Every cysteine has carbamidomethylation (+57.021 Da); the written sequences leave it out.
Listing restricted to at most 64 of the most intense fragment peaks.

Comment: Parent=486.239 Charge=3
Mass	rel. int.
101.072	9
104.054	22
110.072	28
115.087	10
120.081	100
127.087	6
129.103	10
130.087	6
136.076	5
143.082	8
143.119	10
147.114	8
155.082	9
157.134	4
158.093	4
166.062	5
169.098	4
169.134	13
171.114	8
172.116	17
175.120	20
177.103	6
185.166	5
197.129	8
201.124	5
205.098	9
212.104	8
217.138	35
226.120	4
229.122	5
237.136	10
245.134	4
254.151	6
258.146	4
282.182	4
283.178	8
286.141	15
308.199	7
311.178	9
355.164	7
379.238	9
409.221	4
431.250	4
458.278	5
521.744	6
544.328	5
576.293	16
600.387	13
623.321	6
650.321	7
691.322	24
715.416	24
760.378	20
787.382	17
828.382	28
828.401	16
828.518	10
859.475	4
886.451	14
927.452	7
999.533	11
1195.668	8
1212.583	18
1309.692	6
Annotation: y1 = 175.120; y5 = 576.293; y6 = 691.322; y7 = 828.382; y8 = 927.452; y9^2 = 521.744; y11 = 1212.583; b2 = 245.134; y1-17 = 158.093; a2 = 217.138; int(GLD) = 286.141; imm(M) = 104.054; imm(H) = 110.072
Candidate sequences:
* MLGLDVHDCAVAR (confidence 0.99)
PTMs: only the fixed ones
Chemical formula: C60H101N19O19S2
Monoisotopic mass: 1455.6963 Da
Intensity explained: 30%
Backbone bonds with an ion: 7 of 12
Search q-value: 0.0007
Organism: Streptomyces rimosus
Measured neutral mass: 1455.695 Da
Peptide ends: one end was not made by the enzyme

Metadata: The sample was sourced from Streptomyces rimosus subsp. rimosus. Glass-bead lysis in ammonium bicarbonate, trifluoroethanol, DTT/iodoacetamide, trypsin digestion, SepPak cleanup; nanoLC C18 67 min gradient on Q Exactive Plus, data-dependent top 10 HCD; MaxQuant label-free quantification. The sample: material: cells. The sample was digested using trypsin. Note that fragments of known charge are reported as if singly charged.